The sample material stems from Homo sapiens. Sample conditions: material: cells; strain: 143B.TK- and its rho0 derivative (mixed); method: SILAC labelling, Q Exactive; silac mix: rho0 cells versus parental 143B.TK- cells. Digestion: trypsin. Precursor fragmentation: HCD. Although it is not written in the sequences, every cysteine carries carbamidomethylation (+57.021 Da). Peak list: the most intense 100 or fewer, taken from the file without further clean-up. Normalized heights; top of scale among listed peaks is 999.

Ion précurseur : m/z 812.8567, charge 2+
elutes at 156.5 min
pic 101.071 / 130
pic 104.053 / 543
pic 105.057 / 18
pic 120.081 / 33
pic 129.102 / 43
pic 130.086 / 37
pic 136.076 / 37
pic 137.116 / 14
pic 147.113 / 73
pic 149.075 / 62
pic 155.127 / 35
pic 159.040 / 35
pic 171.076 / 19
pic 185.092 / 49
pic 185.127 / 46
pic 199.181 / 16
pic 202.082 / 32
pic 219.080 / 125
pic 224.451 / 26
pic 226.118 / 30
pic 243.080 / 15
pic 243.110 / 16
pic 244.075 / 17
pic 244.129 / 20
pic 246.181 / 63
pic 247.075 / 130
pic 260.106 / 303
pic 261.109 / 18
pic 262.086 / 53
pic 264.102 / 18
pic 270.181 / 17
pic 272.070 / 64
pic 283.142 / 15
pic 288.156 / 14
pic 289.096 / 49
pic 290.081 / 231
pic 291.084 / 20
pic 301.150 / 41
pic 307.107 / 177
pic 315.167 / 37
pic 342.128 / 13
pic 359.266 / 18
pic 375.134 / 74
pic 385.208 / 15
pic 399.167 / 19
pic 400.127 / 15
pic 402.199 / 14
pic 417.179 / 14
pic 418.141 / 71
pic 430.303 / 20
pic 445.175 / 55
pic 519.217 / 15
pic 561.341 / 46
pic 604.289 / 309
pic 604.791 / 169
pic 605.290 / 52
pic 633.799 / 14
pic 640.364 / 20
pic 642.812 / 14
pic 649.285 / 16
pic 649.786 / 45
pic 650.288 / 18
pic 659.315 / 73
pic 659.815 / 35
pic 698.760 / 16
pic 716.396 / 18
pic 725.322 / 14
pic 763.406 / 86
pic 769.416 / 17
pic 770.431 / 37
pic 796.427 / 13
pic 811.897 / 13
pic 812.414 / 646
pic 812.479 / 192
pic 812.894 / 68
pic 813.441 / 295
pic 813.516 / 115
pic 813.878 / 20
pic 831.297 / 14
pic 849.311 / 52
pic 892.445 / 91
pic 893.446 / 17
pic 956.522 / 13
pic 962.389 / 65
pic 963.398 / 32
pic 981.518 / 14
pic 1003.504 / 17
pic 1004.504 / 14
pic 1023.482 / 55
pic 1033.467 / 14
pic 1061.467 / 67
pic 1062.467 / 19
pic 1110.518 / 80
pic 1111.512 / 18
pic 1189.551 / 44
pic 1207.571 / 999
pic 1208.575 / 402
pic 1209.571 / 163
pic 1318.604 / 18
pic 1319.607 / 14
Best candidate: (carb)-DMQPSMESDMALVK (0.99)
Elemental formula: C65H109N17O25S3 | Monoisotopic mass: 1623.6943 Da | Cleavages seen: 12 of 13 | From protein: Microtubule-associated protein 4 (MAP4, P27816) | Residues: 291-304 | Order not fixed by the main ion series: S8-D9
Assigned peaks: 101.071 is immonium Q, 104.053 is immonium M, 105.057 is immonium M isotope, 129.102 is y1-18, 130.086 is y1-17, 147.113 is y1, 159.040 is b1, 185.092 is int(PS), 185.127 is int(AL), 219.080 is int(SM), 226.118 is int(QP), 246.181 is y2, 247.075 is int(DM), 260.106 is int(MQ), 261.109 is int(MQ) isotope, 262.086 is a2, 272.070 is b2-18, 290.081 is b2, 291.084 is b2 isotope, 359.266 is y3, 400.127 is b3-18, 418.141 is b3, 430.303 is y4, 445.175 is int(PSME), 561.341 is y5, 604.289 is y11^2+, 604.791 is y11^2+ isotope, 605.290 is y11^2+ 2nd isotope, 659.315 is y12-18^2+, 659.815 is y12-18^2+ isotope, 725.322 is y13-17^2+, 763.406 is y7, 892.445 is y8, 893.446 is y8 isotope, 1023.482 is y9, 1110.518 is y10, 1111.512 is y10 isotope, 1189.551 is y11-18, 1207.571 is y11, 1208.575 is y11 isotope, 1209.571 is y11 2nd isotope, 1318.604 is y12-17, 1319.607 is y12-17 isotope